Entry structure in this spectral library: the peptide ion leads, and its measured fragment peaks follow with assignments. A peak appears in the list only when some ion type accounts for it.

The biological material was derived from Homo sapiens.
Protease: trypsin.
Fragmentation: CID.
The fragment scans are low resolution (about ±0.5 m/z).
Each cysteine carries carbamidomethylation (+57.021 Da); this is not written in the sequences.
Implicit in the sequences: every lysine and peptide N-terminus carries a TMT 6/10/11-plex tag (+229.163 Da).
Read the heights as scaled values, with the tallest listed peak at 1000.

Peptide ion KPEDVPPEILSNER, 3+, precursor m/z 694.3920
MZ 464.88 INT 1000 b4^2+
MZ 514.40 INT 82 b5^2+
MZ 527.81 INT 126 y9^2+
MZ 562.80 INT 97 b6^2+
MZ 600.26 INT 44 y5-H2O
MZ 928.69 INT 57 b4
MZ 954.35 INT 88 b13^2+
MZ 957.50 INT 100 y8
MZ 958.54 INT 24 y8 iso1
MZ 1027.48 INT 85 b5
MZ 1054.51 INT 201 y9
MZ 1055.66 INT 83 y9 iso1
MZ 1153.48 INT 107 y10
MZ 1494.84 INT 45 y13
Reliability: 0.99

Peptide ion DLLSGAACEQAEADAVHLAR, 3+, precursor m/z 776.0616
MZ 333.90 INT 149 y6^2+
MZ 458.05 INT 164 b2
MZ 496.26 INT 736 y4
MZ 571.35 INT 208 b3
MZ 595.21 INT 159 y5
MZ 658.24 INT 284 b4
MZ 673.45 INT 1000 b11^2+
MZ 728.82 INT 231 b12-H2O^2+
MZ 735.34 INT 147 y13^2+
MZ 768.46 INT 314 b6-H2O
MZ 786.41 INT 435 b6
MZ 830.90 INT 142 b14^2+
MZ 857.28 INT 470 b7 or b15-H2O^2+
MZ 981.50 INT 976 y9
MZ 984.29 INT 225 b17^2+
MZ 1017.32 INT 239 b8
MZ 1041.22 INT 500 b18^2+
MZ 1052.48 INT 420 y10
MZ 1076.78 INT 334 b19^2+
MZ 1146.39 INT 339 b9
Reliability: 0.99

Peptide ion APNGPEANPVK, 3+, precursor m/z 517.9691
MZ 286.84 INT 697 y3^2+
MZ 301.27 INT 59 b1
MZ 333.71 INT 21 b5^2+
MZ 343.95 INT 161 y4^2+
MZ 376.36 INT 218 y1
MZ 377.37 INT 29 y1 iso1
MZ 379.44 INT 41 y5^2+
MZ 398.39 INT 255 b6^2+ or b2
MZ 433.85 INT 726 b7^2+
MZ 475.33 INT 158 y2
MZ 482.08 INT 379 b8-H2O^2+
MZ 490.88 INT 482 b8^2+
MZ 539.48 INT 74 b9^2+
MZ 569.25 INT 94 b4
MZ 570.24 INT 25 b4 iso1
MZ 572.30 INT 1000 y3
MZ 573.36 INT 212 y3 iso1
MZ 588.95 INT 66 b10^2+
MZ 686.38 INT 117 y4
MZ 687.37 INT 59 y4 iso1
MZ 795.33 INT 94 b6
MZ 796.37 INT 26 b6 iso1
MZ 866.46 INT 102 b7
MZ 867.50 INT 26 b7 iso1
MZ 963.47 INT 80 b8-NH3
MZ 964.48 INT 17 b8-NH3 iso1
MZ 980.53 INT 147 b8
MZ 981.66 INT 43 b8 iso1
Reliability: 0.99